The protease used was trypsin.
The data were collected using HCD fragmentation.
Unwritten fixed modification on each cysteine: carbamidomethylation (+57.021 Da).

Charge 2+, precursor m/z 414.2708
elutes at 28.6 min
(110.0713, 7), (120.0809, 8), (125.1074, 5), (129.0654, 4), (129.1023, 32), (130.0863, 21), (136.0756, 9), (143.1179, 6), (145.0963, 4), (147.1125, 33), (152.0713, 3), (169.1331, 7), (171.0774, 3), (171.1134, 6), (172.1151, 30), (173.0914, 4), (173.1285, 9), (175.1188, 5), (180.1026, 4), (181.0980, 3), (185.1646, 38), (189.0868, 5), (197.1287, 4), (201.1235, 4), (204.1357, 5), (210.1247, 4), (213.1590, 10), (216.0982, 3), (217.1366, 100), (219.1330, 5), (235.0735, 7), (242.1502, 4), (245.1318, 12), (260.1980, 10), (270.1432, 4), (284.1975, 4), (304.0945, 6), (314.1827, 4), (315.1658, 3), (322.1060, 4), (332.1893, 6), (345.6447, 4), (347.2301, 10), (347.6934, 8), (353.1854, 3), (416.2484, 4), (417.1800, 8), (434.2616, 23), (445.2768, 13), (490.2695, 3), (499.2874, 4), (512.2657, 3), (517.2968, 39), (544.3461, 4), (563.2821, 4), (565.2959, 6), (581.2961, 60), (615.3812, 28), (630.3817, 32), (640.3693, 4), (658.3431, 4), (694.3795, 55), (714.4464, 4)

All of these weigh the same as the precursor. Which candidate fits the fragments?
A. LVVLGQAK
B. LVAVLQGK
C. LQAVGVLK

Answer: B

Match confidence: 99%
Assignments: 185.1646: a2; 147.1125: y1; 129.1023: y1-H2O; 615.3812: y6; 130.0863: y1-NH3; 445.2768: y4; 213.1590: b2; 332.1893: y3; 204.1357: y2; 314.1827: y3-H2O; 544.3461: y5; 284.1975: b3; 714.4464: y7; 315.1658: y3-NH3